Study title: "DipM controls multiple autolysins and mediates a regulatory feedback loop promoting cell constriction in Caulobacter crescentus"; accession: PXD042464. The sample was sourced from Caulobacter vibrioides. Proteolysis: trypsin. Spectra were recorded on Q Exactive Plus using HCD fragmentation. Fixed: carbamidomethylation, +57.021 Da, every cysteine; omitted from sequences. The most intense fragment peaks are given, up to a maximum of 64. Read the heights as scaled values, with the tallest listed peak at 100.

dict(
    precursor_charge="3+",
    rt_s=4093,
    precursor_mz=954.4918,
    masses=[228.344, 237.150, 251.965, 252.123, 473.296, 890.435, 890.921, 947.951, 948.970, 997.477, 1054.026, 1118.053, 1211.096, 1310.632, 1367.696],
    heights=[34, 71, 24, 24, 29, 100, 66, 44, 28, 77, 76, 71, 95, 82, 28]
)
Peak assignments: 473.296 -> y4, 237.150 -> y4^2+, 890.435 -> y16^2+, 947.951 -> y17^2+, 997.477 -> y18^2+, 1054.026 -> y19^2+, 1118.053 -> y20^2+, 1211.096 -> y21^2+, 1310.632 -> y23^2+
Assignment: KIAQWQLVDSN[-17.0265]AEALSFFELDAARR 30%
Measured neutral mass: 2860.454 Da